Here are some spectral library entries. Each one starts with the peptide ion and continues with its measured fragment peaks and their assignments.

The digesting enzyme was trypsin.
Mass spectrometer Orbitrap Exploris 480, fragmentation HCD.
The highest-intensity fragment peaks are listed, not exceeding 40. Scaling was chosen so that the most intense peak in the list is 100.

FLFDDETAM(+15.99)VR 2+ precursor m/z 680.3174
- 102.055: 22 = E immonium
- 104.053: 25 = M immonium
- 120.081: 100 = F immonium
- 129.102: 28
- 136.075: 20
- 143.118: 25
- 147.113: 20
- 159.091: 21
- 171.112: 18
- 175.089: 18
- 175.119: 24 = y1+
- 197.128: 26
- 203.085: 18
- 215.138: 35
- 233.164: 83 = a2+
- 242.149: 16
- 243.131: 16
- 261.159: 40 = b2+
- 262.085: 11
- 593.309: 13 = y5+
- 661.344: 24
- 702.395: 26
- 714.442: 17
- 722.346: 13 = y6+
- 789.435: 13
- 837.374: 24 = y7+
- 843.491: 13
- 844.484: 16
- 870.487: 11
- 871.480: 21
- 917.493: 55
- 931.463: 19
- 952.402: 39 = y8+
- 1014.587: 15
- 1015.600: 17
- 1035.471: 30 = y9-CH4SO+
- 1036.462: 16
- 1087.597: 23
- 1099.470: 64 = y9+
- 1158.638: 16
Posterior probability: 0.99

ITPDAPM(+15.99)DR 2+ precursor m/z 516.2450
- 110.071: 37
- 147.113: 10
- 159.113: 7
- 166.062: 8
- 175.119: 46 = y1+
- 183.076: 6
- 187.144: 13 = a2+
- 201.123: 9
- 213.087: 8
- 215.139: 11 = b2+
- 220.108: 6
- 237.134: 21
- 243.134: 7
- 257.160: 14
- 262.130: 6
- 274.187: 100
- 280.140: 11
- 288.203: 20
- 409.179: 35 = y7++
- 436.242: 18
- 445.246: 13
- 466.239: 8
- 499.291: 12
- 507.287: 7
- 534.235: 8 = y4+
- 552.313: 8
- 605.270: 12 = y5+
- 651.391: 14
- 681.331: 7
- 690.255: 6
- 720.292: 9 = y6+
- 752.431: 31
- 753.367: 6
- 771.401: 8
- 794.419: 11
- 817.350: 16 = y7+
- 818.365: 9
- 833.450: 12
- 876.434: 6
- 933.453: 22
Posterior probability: 0.99